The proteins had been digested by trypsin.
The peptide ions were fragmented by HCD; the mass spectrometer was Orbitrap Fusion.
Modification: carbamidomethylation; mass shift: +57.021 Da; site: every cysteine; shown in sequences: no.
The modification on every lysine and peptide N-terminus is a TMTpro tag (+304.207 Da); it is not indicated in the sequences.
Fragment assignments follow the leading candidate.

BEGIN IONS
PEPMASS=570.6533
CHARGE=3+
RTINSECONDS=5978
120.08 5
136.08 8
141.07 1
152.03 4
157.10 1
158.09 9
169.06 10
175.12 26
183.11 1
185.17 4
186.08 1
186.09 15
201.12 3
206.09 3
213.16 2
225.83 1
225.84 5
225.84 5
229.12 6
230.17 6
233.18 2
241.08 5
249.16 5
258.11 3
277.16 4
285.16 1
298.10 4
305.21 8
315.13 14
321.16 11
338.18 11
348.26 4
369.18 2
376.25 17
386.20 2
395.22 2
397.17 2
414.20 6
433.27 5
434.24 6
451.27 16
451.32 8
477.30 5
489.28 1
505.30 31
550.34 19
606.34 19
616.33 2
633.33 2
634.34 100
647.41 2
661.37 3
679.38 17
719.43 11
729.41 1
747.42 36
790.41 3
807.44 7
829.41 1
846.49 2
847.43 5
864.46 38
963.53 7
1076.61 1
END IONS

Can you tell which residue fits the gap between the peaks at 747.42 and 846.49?
The difference is 99.07, which corresponds to valine (V), residue mass 99.07.

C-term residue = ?
Arginine, written R.

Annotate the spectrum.
175.12 y1, 338.18 y2, 451.27 y3, 550.34 y4, 679.38 y5, 807.44 y6, 864.46 y7, 963.53 y8, 1076.61 y9, 376.25 b1, 505.30 b2, 634.34 b3, 747.42 b4, 846.49 b5, 158.09 y1-NH3, 321.16 y2-NH3, 434.24 y3-NH3, 661.37 y5-H2O, 790.41 y6-NH3, 395.22 y6-H2O 2+, 847.43 y7-NH3, 616.33 b3-H2O, 729.41 b4-H2O, 348.26 a1, 477.30 a2, 606.34 a3, 719.43 a4, 157.10 int VG, 185.17 int LV-CO, 186.09 int GQ, 201.12 int EV-CO, 213.16 int LV, 229.12 int EV, 249.16 int LY-CO, 258.11 int QE, 277.16 int LY, 285.16 int VGQ, 315.13 int GQE, 414.20 int VGQE, 136.08 imm(Y), 305.21 intact tag

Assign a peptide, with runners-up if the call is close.
AEELVGQEVLYR
Confidence in the match: 0.99